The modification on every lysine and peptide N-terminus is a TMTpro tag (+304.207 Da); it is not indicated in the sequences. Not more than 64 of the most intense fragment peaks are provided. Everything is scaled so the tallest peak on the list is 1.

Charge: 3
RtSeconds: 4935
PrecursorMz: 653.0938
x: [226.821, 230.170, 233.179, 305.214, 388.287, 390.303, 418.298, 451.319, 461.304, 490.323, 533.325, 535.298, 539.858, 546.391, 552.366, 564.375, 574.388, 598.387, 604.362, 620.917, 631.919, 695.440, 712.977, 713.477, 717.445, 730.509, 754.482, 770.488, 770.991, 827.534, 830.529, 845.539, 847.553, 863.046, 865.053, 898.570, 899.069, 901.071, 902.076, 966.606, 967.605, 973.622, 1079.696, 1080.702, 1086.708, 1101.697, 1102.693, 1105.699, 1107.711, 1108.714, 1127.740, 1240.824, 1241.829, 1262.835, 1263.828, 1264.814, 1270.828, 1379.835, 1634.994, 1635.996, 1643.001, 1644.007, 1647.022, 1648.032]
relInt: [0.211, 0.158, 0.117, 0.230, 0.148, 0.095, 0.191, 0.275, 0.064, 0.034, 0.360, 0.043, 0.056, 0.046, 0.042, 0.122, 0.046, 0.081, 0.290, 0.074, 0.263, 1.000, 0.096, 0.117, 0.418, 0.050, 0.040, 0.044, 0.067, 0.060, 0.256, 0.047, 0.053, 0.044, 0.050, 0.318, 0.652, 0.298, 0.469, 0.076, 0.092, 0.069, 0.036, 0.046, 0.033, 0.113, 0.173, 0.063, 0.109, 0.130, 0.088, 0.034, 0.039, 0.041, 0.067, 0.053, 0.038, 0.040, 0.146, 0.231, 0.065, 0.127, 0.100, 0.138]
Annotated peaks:
451.32  y1
598.39  y2
695.44  y3
1127.74  y4
564.38  y4 2+
1240.82  y5
620.92  y5 2+
712.98  y7 2+
770.49  y8 2+
418.30  b1
533.33  b2
604.36  b3
717.45  b4
830.53  b5
1262.84  b6
631.92  b6 2+
390.30  a1
546.39  internal-IK
730.51  internal-AIIK
305.21  tag ion
713.48  y7 2+ 13C
770.99  y8 2+ 13C
1241.83  y5 13C
Putative peptide: IDAIIKPFK [0.99]
PTMs: only the fixed ones | Elemental formula: C75[13C]21H160N14[15N]6O21 | Explained intensity: 47% | Bonds covered: 8 of 8 | Observed mass: 1956.260 Da

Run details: Proteolysis was carried out with trypsin. Instrument used: Orbitrap Fusion Lumos.